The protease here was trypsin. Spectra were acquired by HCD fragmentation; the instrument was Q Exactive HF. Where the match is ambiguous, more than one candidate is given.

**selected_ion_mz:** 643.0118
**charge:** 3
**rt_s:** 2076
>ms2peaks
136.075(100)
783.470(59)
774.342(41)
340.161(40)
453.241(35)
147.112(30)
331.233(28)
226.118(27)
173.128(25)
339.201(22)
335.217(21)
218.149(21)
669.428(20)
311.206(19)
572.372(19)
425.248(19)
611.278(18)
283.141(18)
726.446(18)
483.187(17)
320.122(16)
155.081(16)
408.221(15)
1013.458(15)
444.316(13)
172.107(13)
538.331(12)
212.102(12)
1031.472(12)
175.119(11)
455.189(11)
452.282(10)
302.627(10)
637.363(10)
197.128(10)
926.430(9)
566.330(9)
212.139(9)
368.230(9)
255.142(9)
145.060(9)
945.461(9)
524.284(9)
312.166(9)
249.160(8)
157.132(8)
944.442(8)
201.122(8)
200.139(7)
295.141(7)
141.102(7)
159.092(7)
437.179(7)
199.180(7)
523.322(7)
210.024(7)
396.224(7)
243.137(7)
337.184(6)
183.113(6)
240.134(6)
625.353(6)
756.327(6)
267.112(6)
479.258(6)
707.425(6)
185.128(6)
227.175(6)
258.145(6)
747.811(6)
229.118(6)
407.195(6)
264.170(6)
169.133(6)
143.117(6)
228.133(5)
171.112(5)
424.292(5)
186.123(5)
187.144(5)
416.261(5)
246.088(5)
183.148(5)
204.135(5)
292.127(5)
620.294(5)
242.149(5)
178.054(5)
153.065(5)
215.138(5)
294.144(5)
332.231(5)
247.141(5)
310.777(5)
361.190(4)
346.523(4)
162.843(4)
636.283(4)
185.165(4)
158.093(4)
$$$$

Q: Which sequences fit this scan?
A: KYN(+0.98)GFYLGSIGGPGAILAK
Match confidence: 85%

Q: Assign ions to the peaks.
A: [(147.11, "y1 +K"), (218.15, "y2 +A"), (331.23, "y3 +L"), (444.32, "y4 +I"), (572.37, "y6 +GA"), (669.43, "y7 +P"), (335.22, "y7++"), (726.45, "y8 +G"), (783.47, "y9 +G"), (407.20, "b3 +KYN(+0.98)"), (611.28, "b5 +GF"), (774.34, "b6 +Y"), (944.44, "b8 +LG"), (1031.47, "b9 +S"), (200.14, "y2-H2O"), (201.12, "y2-NH3"), (756.33, "b6-H2O"), (926.43, "b8-H2O"), (1013.46, "b9-H2O"), (264.17, "a2"), (212.10, "GGP internal"), (226.12, "PGA internal"), (228.13, "IGG internal"), (240.13, "LGS-H2O internal"), (242.15, "GAI internal"), (258.15, "LGS internal"), (283.14, "GPGA internal"), (320.12, "N(+0.98)GF internal"), (339.20, "PGAI internal"), (452.28, "PGAIL internal"), (483.19, "YN(+0.98)GF internal"), (523.32, "PGAILA internal"), (136.08, "immonium Y")]

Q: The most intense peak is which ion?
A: The peak at m/z 136.075 comes from immonium Y, that is, the immonium ion of tyrosine.

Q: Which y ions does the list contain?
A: y1, y2, y3, y4, y6, y7, y8 and y9.

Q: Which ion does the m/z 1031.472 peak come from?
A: The ion b9 accounts for m/z 1031.472: the first 9 residues (KYNGFYLGS), charge 1+.

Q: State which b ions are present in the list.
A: b3, b5, b6, b8 and b9.